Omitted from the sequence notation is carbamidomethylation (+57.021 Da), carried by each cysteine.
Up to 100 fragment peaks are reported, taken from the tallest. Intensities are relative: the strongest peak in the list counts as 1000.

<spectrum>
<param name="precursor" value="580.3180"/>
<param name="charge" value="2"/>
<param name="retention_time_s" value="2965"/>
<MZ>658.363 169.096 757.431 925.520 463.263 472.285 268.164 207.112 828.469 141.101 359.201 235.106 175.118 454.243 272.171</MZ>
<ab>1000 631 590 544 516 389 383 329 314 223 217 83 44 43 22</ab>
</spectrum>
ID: YAPAVWISPR
Assignment confidence: very strong, 99%
Modifications: none | Chemical formula: C56H82N14O13 | Monoisotopic mass: 1158.6186 Da | Precursor error: +2.5 ppm | Matched intensity: 100% | Observed mass: 1158.621 Da
Peak annotations: int AP-CO = 141.101 | int AP = 169.096 | y1 = 175.118 | a2 = 207.112 | b2 = 235.106 | int PAV = 268.164 | y2 = 272.171 | y3 = 359.201 | int PAVW = 454.243 | y8²⁺ = 463.263 | y4 = 472.285 | y5 = 658.363 | y6 = 757.431 | y7 = 828.469 | y8 = 925.520

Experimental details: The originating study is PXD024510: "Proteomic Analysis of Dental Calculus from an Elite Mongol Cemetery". Sample conditions: organism: Homo sapiens; material: dental calculus (archaeological); extract: SP3 protein extraction, trypsin digest. The proteins were cleaved with trypsin. The mass spectrometer was Q Exactive.